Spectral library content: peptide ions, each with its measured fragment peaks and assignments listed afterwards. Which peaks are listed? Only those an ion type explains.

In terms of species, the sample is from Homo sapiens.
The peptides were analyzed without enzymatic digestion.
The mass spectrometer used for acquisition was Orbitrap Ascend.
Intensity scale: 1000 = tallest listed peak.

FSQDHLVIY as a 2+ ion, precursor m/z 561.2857
```
110.07 | 18 Imm-H
120.08 | 195 Imm-F
136.08 | 178 Imm-Y
182.08 | 273 y1
207.11 | 61 a2
235.11 | 23 b2
251.15 | 19 internal HL
253.09 | 14 internal DH
295.17 | 190 y2
350.22 | 12 internal HLV
366.18 | 25 internal DHL
381.15 | 17 internal QDH
465.25 | 26 internal DHLV
468.18 | 14 internal SQDH
494.24 | 17 internal QDHL
587.26 | 47 a5
615.25 | 111 b5
700.34 | 169 a6
710.33 | 30 b6-H2O
728.34 | 474 b6
799.41 | 359 a7
809.39 | 115 b7-H2O
827.41 | 1000 b7
912.50 | 116 a8
922.48 | 30 b8-H2O
940.49 | 355 b8
974.49 | 38 y8
```
Confidence: 98%